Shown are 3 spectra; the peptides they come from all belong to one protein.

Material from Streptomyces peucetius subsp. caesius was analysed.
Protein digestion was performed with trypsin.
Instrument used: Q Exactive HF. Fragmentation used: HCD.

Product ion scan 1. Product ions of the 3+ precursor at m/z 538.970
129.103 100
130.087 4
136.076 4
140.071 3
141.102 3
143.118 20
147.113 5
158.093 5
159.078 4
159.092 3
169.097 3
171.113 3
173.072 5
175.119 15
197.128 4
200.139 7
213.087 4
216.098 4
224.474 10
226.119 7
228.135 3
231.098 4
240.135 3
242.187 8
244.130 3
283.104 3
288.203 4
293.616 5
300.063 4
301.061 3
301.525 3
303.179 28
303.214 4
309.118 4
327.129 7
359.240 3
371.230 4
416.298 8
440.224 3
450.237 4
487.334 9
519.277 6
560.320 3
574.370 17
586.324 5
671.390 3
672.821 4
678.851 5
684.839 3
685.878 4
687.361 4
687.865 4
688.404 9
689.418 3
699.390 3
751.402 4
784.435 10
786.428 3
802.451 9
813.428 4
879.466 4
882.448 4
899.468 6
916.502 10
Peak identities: [(129.103, "y1-18"), (130.087, "y1-17"), (147.113, "y1"), (200.139, "y3-17^2"), (242.187, "b2"), (303.214, "y2"), (371.230, "b3"), (416.298, "y3"), (450.237, "y8-17^2"), (487.334, "y4"), (574.370, "y5"), (586.324, "b5"), (671.390, "y6-17"), (678.851, "y12-17^2"), (687.361, "y12^2"), (687.865, "y12^2 13C"), (688.404, "y6"), (699.390, "b6"), (751.402, "y13^2"), (784.435, "y7-18"), (802.451, "y7"), (899.468, "y8-17"), (916.502, "y8")]
Candidates:
1. LKETNLNNNSALRK | 99%

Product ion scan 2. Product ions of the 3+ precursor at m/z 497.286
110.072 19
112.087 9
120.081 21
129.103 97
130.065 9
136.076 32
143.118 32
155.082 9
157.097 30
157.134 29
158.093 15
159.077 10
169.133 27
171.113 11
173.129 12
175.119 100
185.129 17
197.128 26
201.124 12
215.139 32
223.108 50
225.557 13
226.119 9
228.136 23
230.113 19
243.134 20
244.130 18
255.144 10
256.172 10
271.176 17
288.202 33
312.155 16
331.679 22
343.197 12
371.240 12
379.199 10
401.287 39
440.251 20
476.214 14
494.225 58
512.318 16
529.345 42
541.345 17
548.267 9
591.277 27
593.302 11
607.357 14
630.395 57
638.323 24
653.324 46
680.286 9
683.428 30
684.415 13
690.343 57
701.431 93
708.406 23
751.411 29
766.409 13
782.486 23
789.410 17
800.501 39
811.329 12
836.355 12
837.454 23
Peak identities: [(112.087, "immonium R-17"), (136.076, "immonium Y"), (143.118, "internal-VA-28"), (158.093, "y1-17"), (169.133, "internal-PV-28"), (171.113, "internal-VA"), (175.119, "y1"), (197.128, "internal-PV"), (223.108, "a2"), (230.113, "internal-TQ"), (244.130, "internal-KD"), (271.176, "y2-17"), (288.202, "y2"), (312.155, "internal-DPV"), (343.197, "internal-TQI"), (379.199, "b3"), (401.287, "y3"), (440.251, "internal-KDPV"), (476.214, "b4-18"), (494.225, "b4"), (512.318, "y4-17"), (529.345, "y4"), (591.277, "b5"), (593.302, "b11-17^2"), (630.395, "y5"), (683.428, "y6-18"), (684.415, "y6-17"), (690.343, "b6"), (701.431, "y6"), (782.486, "y7-18"), (789.410, "b7"), (800.501, "y7")]
Candidates:
1. SYKDPVVATQIIR | 99%

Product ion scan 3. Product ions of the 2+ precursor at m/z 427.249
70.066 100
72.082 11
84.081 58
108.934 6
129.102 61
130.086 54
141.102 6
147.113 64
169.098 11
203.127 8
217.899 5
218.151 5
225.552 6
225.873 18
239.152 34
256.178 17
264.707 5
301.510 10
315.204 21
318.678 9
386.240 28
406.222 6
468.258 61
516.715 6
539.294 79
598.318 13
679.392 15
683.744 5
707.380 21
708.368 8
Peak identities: [(70.066, "immonium P"), (72.082, "immonium V"), (84.081, "immonium K-17"), (129.102, "y1-18"), (130.086, "y1-17"), (141.102, "internal-AP-28"), (147.113, "y1"), (169.098, "internal-AP"), (218.151, "y2"), (239.152, "b2-17"), (256.178, "b2"), (315.204, "y3"), (318.678, "b6^2"), (386.240, "y4"), (468.258, "b4"), (539.294, "b5"), (598.318, "y6"), (679.392, "a7"), (707.380, "b7")]
Candidates:
1. VRPDAPAK | 99%

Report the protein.
Lysyl oxidase family protein (OGH68_17655, A0ABY6IB94).

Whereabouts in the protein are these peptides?
SYKDPVVATQIIR (85-97), VRPDAPAK (150-157), LKETNLNNNSALRK (540-553).

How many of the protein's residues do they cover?
The protein has 576 residues and they cover 35 of them (6%).